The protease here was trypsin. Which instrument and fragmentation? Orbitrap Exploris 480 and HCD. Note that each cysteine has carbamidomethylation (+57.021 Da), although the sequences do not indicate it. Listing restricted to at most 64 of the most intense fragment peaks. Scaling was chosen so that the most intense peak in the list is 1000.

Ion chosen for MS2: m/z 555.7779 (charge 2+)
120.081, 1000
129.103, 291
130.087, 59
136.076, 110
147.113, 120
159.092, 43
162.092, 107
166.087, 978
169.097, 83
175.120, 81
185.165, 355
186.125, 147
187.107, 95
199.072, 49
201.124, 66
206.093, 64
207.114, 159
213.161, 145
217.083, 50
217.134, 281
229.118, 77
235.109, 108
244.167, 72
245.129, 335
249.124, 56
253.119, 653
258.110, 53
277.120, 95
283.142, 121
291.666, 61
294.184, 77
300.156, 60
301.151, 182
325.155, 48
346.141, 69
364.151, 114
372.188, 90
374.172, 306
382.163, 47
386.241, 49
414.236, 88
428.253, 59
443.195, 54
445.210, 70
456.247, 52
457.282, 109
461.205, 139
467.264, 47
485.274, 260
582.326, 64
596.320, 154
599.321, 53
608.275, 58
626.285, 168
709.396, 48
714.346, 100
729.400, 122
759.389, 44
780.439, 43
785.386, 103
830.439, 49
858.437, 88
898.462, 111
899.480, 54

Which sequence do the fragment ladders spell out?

The precursor's neutral mass is 1109.541 Da, given m/z 555.7779 and charge 2+.

y ions: C-terminus first, starting mass water plus a proton (19.018):
y1 166.087: +147.069 = F
y2 253.119: +87.032 = S
y3 382.163: +129.044 = E
y5 626.285: +244.122 = a gap that could be F + P, or L/I + M
Last y -> MH+ (whole peptide): 484.26 = a stretch that the mass alone does not identify

The b ladder begins at 1.007 (a proton) and is read from the N-terminus:
b2 186.125: +185.118 = a gap that could be G + K
b3 301.151: +115.026 = D
b4 414.236: +113.085 = L/I
b5 485.274: +71.038 = A
b6 582.326: +97.052 = P
b7 729.400: +147.074 = F
b8 858.437: +129.037 = E
From the last b ion to the whole peptide (MH+ - H2O): 234.10 = a gap that could be A + Y, or F + S, or H + P

The steps fix {185.118}DLAPFESF, where a mass stands for residues that they leave open. Mass does not tell L from I, so L stands for either.

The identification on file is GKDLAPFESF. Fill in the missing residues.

185.118 Da is GK, whose residues add up to 185.116.
Total: 1109.539 Da calculated, 1109.541 Da from the precursor.

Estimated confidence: secure, 99%
Peak identities: {"imm(F)": 120.081, "y1": 166.087, "b2-NH3": 169.097, "b2": 186.125, "int(ES-H2O)": 199.072, "int(DL-CO)": 201.124, "int(ES)": 217.083, "int(PF-CO)": 217.134, "int(DL)": 229.118, "y2-H2O": 235.109, "int(PF)": 245.129, "int(FE-CO)": 249.124, "y2": 253.119, "int(FE)": 277.120, "b3-H2O": 283.142, "b6^2": 291.666, "int(DLA)": 300.156, "b3": 301.151, "y3-H2O": 364.151, "int(PFE)": 374.172, "y3": 382.163, "a4": 386.241, "b4": 414.236, "int(KDLA)": 428.253, "int(APFE)": 445.210, "a5": 457.282, "int(PFES)": 461.205, "b5-H2O": 467.264, "b5": 485.274, "b6": 582.326, "y5-H2O": 608.275, "y5": 626.285, "b7": 729.400, "a8": 830.439, "b8": 858.437}